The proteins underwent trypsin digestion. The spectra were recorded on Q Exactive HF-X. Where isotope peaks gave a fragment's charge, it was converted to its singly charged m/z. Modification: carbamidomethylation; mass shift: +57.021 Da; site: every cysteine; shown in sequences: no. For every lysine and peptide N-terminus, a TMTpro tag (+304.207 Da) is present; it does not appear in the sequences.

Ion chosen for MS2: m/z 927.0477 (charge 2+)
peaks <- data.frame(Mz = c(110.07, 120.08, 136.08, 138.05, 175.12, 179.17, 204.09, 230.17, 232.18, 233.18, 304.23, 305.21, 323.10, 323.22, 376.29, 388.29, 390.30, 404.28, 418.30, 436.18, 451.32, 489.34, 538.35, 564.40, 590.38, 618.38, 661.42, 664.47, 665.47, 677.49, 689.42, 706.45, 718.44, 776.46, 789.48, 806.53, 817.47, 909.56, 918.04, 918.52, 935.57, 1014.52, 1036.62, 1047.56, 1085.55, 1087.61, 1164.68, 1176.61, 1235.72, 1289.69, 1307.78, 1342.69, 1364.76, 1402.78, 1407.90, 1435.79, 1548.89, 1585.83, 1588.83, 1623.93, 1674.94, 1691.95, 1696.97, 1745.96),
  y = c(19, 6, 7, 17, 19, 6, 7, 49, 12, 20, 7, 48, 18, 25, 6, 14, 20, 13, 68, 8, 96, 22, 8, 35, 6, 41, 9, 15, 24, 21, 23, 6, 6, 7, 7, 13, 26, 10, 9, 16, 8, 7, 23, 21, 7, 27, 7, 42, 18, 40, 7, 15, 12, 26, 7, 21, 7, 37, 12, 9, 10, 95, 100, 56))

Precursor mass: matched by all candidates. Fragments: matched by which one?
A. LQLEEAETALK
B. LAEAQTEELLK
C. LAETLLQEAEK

(B)

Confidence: 0.99
Ion assignments:
305.21: tag ion
390.30: a1
418.30: b1
451.32: y1
489.34: b2
564.40: y2
590.38: a3
618.38: b3
661.42: a4
677.49: y3
689.42: b4
789.48: a5
806.53: y4
817.47: b5
918.04: precursor-18^2
918.52: b6
935.57: y5
1036.62: y6
1047.56: b7
1164.68: y7
1176.61: b8
1235.72: y8
1289.69: b9
1364.76: y9
1402.78: b10
1435.79: y10